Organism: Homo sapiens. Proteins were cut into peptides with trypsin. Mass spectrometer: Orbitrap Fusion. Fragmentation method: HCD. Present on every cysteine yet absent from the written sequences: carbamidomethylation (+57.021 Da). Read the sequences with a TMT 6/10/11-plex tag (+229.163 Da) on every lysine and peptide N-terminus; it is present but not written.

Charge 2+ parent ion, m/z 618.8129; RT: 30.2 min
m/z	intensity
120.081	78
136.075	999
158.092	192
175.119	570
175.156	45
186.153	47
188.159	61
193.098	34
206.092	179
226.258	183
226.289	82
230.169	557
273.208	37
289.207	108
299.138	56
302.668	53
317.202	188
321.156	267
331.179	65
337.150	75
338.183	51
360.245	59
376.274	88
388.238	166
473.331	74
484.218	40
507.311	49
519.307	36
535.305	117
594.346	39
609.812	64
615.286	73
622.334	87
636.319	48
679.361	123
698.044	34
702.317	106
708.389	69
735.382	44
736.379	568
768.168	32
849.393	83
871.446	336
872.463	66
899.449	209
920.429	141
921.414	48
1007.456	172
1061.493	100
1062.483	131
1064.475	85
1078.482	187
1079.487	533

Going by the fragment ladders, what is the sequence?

Converting the precursor at m/z 618.8129 (2+) to neutral mass gives 1235.611 Da.

y ions, from the C-terminus, starting at water plus a proton (19.018):
y1 175.119: +156.101 = R
y2 338.183: +163.064 = Y
y? 615.286: +277.103 = a mass that would fit N + Y
y? 702.317: +87.031 = S
y? 849.393: +147.076 = F
y? 920.429: +71.036 = A
From: last y ion; to: whole peptide (MH+); difference: 316.19 = S with the terminal +229.16

b ladder as read from the N-terminus, with a proton (1.007) as the base:
b1 317.202: +316.195 = S with the terminal +229.16
b2 388.238: +71.036 = A
b3 535.305: +147.067 = F
b4 622.334: +87.029 = S
b5 679.361: +57.027 = G
b6 736.379: +57.018 = G
b7 899.449: +163.070 = Y
Remaining mass between the last b ion and MH+ - H2O: 319.16 = a mass that would fit R + Y

The matched peptide reads SAFSGGYYR and has a calculated mass of 1235.614 Da.

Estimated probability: 99%
Assigned peaks: 120.081 = imm. F, 136.075 = imm. Y, 158.092 = y1-NH3+, 175.119 = y1+, 230.169 = whole tag, 289.207 = a1+, 317.202 = b1+, 321.156 = y2-NH3+, 338.183 = y2+, 360.245 = a2+, 388.238 = b2+, 484.218 = y3-NH3+, 507.311 = a3+, 535.305 = b3+, 594.346 = a4+, 609.812 = prec-H2O++, 615.286 = y5+, 622.334 = b4+, 679.361 = b5+, 702.317 = y6+, 708.389 = a6+, 736.379 = b6+, 849.393 = y7+, 871.446 = a7+, 899.449 = b7+, 920.429 = y8+